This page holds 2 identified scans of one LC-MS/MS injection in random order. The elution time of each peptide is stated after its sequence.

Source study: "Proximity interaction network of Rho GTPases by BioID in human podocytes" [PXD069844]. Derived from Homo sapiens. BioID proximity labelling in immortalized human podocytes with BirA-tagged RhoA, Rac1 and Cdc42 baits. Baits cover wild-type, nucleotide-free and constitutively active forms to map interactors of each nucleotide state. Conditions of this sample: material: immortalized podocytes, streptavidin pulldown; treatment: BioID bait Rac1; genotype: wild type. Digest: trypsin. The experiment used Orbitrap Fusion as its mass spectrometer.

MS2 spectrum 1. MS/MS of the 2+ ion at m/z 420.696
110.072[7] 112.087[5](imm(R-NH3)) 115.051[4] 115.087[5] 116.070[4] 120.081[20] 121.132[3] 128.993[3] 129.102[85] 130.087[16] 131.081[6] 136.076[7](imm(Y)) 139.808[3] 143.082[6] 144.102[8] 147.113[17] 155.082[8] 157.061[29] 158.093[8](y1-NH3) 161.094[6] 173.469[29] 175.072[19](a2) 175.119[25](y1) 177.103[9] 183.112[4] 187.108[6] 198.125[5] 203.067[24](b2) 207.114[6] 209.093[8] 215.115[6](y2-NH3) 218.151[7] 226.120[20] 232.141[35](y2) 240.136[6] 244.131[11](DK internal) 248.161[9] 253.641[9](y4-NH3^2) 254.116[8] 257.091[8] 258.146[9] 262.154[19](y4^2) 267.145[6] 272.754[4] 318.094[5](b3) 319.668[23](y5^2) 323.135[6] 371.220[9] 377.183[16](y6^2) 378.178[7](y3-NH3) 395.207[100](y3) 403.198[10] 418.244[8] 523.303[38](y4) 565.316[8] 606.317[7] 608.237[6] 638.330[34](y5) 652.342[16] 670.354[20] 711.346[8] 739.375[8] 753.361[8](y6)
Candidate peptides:
- SDDKYGR	confident, 99%
RT (min): 25.5

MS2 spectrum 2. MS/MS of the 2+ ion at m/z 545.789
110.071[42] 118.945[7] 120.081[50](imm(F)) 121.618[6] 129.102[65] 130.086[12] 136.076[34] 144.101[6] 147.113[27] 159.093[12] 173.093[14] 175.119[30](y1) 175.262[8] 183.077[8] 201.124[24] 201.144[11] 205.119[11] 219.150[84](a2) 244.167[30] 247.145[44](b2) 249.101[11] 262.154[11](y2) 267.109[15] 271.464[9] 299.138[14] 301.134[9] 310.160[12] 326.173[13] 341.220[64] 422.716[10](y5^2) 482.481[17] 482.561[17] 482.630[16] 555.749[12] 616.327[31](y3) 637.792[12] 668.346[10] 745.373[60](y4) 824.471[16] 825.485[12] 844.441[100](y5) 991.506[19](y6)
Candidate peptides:
- VFVEK[Biotin]SR	fairly confident, 90%
RT (min): 75.3